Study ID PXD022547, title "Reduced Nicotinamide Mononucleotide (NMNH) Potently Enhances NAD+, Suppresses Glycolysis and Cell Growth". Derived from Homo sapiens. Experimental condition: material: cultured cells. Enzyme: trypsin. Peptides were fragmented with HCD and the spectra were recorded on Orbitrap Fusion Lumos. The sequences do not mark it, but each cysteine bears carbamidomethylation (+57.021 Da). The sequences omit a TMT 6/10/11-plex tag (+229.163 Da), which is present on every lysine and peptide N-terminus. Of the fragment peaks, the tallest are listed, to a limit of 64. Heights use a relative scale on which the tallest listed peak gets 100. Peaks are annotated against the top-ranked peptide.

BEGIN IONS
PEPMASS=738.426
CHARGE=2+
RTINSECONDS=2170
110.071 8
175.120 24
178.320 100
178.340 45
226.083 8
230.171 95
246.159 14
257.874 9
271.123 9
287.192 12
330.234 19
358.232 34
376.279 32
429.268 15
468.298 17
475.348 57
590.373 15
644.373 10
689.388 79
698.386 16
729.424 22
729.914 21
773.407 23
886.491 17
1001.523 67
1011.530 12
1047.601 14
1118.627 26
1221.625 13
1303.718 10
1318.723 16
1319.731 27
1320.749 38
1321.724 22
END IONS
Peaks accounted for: 376.28 y1 +K, 475.35 y2 +V, 590.37 y3 +D, 1047.60 y7, 1118.63 y8 +A, 358.23 b1 +Q, 429.27 b2 +A, 644.37 b4 +SQ, 773.41 b5 +E, 886.49 b6 +L, 1001.52 b7 +D, 330.23 a1, 729.42 precursor-H2O²⁺, 729.91 precursor-NH3²⁺, 230.17 intact tag
Best match: QASQELDVK, 0.99
Mods: only the fixed ones
Calculated mass: 1474.8397 Da
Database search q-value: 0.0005
Source protein: Transcriptional regulator ATRX (ATRX, P46100)
Protein positions: 2377-2385
Organism: Homo sapiens
Neutral mass: 1474.837 Da